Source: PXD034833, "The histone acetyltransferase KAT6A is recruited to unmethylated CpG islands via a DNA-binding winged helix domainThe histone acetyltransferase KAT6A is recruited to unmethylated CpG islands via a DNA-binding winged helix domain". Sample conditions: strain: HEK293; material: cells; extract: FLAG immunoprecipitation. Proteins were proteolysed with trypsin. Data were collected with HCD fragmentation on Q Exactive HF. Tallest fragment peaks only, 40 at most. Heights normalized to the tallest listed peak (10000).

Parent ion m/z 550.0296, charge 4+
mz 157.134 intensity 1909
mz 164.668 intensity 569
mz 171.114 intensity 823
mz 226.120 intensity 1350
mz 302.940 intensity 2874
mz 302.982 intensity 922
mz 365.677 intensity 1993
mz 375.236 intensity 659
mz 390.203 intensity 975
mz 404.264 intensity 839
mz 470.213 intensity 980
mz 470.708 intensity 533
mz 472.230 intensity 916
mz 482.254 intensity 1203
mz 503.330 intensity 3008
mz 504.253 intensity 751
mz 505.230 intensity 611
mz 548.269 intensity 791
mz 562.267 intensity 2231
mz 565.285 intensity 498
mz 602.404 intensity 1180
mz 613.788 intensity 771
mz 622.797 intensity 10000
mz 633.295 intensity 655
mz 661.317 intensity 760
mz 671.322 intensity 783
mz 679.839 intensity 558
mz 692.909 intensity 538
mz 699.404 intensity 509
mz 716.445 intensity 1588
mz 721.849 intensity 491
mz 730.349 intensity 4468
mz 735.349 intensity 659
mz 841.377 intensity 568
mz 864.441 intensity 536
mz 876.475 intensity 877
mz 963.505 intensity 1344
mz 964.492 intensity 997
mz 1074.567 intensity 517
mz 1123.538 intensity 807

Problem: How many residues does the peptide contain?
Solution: It has 19 residues.

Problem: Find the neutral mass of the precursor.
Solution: 2196.089 Da, found by subtracting 1.00728 from the m/z and multiplying the difference by 4.

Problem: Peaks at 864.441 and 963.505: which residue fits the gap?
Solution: Between the peaks lies a gap of 99.064, matching valine (V), for which the residue mass is 99.068.

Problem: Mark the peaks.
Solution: 157.134 a_2, 226.120 b_4^2+, 404.264 y_3, 482.254 b_9^2+, 503.330 y_4, 562.267 b_10^2+, 602.404 y_5, 661.317 b_12^2+, 671.322 PTC[+57.0215]NVV internal, 699.404 y_6-NH3, 716.445 y_6, 864.441 b_8, 876.475 y_7, 963.505 b_9, 1074.567 y_9, 1123.538 b_10

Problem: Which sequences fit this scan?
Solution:
* AIHERGEAVC[+57.0215]PTC[+57.0215]NVVTRK: firm, 99%

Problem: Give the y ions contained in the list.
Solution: y3, y4, y5, y6, y7 and y9.